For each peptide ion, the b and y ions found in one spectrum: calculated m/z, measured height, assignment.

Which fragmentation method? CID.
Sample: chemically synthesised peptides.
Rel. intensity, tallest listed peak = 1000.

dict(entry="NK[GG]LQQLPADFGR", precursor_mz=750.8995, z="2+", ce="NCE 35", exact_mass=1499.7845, ms2=[(232.1404, 20, "y2"), (357.1881, 130, "b2"), (379.2088, 210, "y3"), (452.2378, 40, "y8^2"), (470.2722, 160, "b3"), (494.2358, 70, "y4"), (504.2853, 10, "b8^2"), (565.2729, 30, "y5"), (572.8091, 10, "y10^2"), (598.3307, 60, "b4"), (635.3329, 20, "b10^2"), (662.3256, 1000, "y6"), (663.8437, 190, "b11^2"), (693.8781, 210, "y11^2"), (726.3893, 120, "b5"), (775.4097, 250, "y7"), (839.4734, 430, "b6"), (903.4683, 170, "y8"), (936.5261, 10, "b7"), (1007.5632, 40, "b8"), (1031.5269, 230, "y9"), (1122.5902, 110, "b9"), (1144.6110, 240, "y10"), (1269.6586, 50, "b10"), (1326.6801, 10, "b11")])

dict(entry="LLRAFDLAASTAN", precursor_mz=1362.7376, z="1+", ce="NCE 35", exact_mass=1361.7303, ms2=[(601.3820, 30, "b5"), (716.4090, 1000, "b6"), (829.4930, 30, "b7"), (900.5302, 30, "b8"), (971.5673, 40, "b9"), (1058.5994, 20, "b10"), (1136.5695, 30, "y11"), (1159.6470, 50, "b11"), (1230.6841, 170, "b12"), (1249.6536, 20, "y12")])

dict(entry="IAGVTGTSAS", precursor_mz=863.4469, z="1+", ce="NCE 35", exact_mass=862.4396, ms2=[(365.1667, 12, "y4"), (422.1881, 12, "y5"), (442.2660, 62, "b5"), (499.2875, 62, "b6"), (523.2358, 312, "y6"), (600.3351, 162, "b7"), (622.3043, 38, "y7"), (679.3257, 175, "y8"), (687.3672, 188, "b8"), (750.3629, 38, "y9"), (758.4043, 1000, "b9")])

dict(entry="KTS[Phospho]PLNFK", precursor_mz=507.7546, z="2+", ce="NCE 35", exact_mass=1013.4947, ms2=[(147.1128, 20, "y1"), (230.1499, 120, "b2"), (247.6042, 20, "b4^2"), (261.1577, 20, "y4^2"), (294.1812, 140, "y2"), (361.1677, 10, "b6^2"), (397.1483, 110, "b3"), (408.2242, 140, "y3"), (434.7019, 20, "b7^2"), (443.7072, 30, "y7^2"), (494.2010, 10, "b4"), (521.3082, 20, "y4"), (607.2851, 70, "b5"), (618.3610, 1000, "y5"), (721.3280, 100, "b6"), (785.3593, 110, "y6"), (868.3964, 100, "b7"), (886.4070, 220, "y7")])

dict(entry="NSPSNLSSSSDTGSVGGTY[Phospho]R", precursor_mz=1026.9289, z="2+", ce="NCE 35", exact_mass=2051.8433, ms2=[(418.1486, 30, "y2"), (500.2100, 20, "b5"), (519.1963, 20, "y3"), (576.2178, 70, "y4"), (613.2940, 60, "b6"), (633.2392, 340, "y5"), (633.7535, 70, "y12^2"), (700.3260, 40, "b7"), (732.3076, 80, "y6"), (787.3581, 30, "b8"), (819.3397, 70, "y7"), (874.3901, 20, "b9"), (876.3611, 140, "y8"), (877.8651, 20, "y17^2"), (926.3915, 1000, "y18^2"), (961.4221, 20, "b10"), (969.9075, 110, "y19^2"), (977.4088, 220, "y9"), (1076.4491, 90, "b11"), (1092.4358, 80, "y10"), (1177.4967, 30, "b12"), (1179.4678, 110, "y11"), (1234.5182, 20, "b13"), (1266.4998, 120, "y12"), (1353.5319, 180, "y13"), (1420.6187, 110, "b15"), (1440.5638, 300, "y14"), (1477.6401, 20, "b16"), (1553.6479, 40, "y15"), (1635.7092, 20, "b18"), (1667.6908, 20, "y16"), (1754.7229, 10, "y17"), (1878.7389, 10, "b19")])

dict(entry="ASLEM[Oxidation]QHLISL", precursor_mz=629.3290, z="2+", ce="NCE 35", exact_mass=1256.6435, ms2=[(219.1339, 290, "y2"), (332.2180, 20, "y3"), (401.2031, 50, "b4"), (407.1816, 10, "b7^2"), (445.3021, 40, "y4"), (463.7237, 120, "b8^2"), (493.7524, 40, "y8^2"), (520.2657, 300, "b9^2"), (548.2385, 30, "b5"), (550.2944, 240, "y9^2"), (563.7817, 820, "b10^2"), (582.3610, 50, "y5"), (593.8105, 50, "y10^2"), (676.2971, 30, "b6"), (710.4196, 30, "y6"), (813.3560, 60, "b7"), (857.4550, 80, "y7"), (926.4400, 110, "b8"), (986.4976, 60, "y8"), (1039.5240, 1000, "b9"), (1126.5562, 20, "b10")])